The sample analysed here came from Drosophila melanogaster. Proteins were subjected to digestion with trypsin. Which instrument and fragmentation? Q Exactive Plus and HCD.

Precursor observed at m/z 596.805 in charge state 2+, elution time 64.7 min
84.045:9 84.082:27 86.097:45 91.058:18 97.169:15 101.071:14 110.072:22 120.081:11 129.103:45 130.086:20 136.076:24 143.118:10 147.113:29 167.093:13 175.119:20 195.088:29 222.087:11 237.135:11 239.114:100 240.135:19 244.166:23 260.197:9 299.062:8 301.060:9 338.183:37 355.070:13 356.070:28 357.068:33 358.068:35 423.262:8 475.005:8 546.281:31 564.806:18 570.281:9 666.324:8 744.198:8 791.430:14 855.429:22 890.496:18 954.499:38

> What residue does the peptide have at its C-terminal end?
Residue: lysine (K).

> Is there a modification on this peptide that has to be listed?
Yes, this peptide has oxidation on M6.

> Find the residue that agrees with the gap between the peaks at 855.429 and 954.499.
A gap of 99.070 fits valine (V), residue mass 99.068.

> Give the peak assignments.
147.113 → y1
260.197 → y2
423.262 → y3
855.429 → y7
954.499 → y8
546.281 → y9++
239.114 → b2
338.183 → b3
129.103 → y1-H2O
130.086 → y1-NH3
791.430 → y7-CH4SO
890.496 → y8-CH4SO
564.806 → p-CH4SO++
237.135 → int(HV)
84.082 → imm(K-NH3)
86.097 → imm(L/I)
110.072 → imm(H)
136.076 → imm(Y)

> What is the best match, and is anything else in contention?
THVADM[+15.9949]VYIK [very high]

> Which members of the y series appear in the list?
y1, y2, y3, y7, y8 and y9.

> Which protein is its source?
Pre-mRNA cleavage complex 2 protein Pcf11 (Pcf11, A1Z9W4), residues 1222 to 1231; the same sequence is also encoded elsewhere (other genes: 1).

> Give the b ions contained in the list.
b2 and b3.

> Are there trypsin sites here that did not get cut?
None were missed.